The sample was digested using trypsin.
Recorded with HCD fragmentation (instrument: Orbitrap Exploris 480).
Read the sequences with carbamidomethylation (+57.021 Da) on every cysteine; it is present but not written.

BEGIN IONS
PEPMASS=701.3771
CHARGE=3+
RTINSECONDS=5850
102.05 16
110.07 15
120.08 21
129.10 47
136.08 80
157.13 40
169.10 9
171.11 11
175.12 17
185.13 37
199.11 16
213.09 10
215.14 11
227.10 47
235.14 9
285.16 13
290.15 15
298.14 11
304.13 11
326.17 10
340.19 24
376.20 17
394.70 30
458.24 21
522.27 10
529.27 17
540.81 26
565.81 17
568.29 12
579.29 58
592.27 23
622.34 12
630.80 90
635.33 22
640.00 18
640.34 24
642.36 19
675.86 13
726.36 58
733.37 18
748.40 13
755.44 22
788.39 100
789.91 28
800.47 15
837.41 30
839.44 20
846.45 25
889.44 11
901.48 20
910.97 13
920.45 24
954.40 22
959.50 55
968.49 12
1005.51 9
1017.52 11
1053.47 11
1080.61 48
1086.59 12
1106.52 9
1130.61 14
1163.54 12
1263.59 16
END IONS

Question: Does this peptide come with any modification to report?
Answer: No modification to report.

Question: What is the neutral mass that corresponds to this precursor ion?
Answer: 2101.109 Da, obtained as 3 × (m/z − 1.00728).

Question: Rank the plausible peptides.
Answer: IAPEILDGTYKLPVTDGSGR
Match confidence: secure

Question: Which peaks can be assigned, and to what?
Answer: 102.05 (imm. E), 136.08 (imm. Y), 157.13 (a2), 175.12 (y1), 185.13 (b2), 298.14 (internal-APE), 340.19 (internal-PEI), 376.20 (y4), 394.70 (y8^2+), 592.27 (y6), 640.00 (y18^3+), 640.34 (y18^3+ isotope), 675.86 (y13^2+), 733.37 (y14^2+), 788.39 (y8), 789.91 (y15^2+), 846.45 (y16^2+), 901.48 (y9), 910.97 (y17^2+), 959.50 (y18^2+)
Looks chimeric with: ASYPDILLAGPER [z=2] - 458.24 (y4), 529.27 (y5), 642.36 (y6), 755.44 (y7), 1080.61 (y10)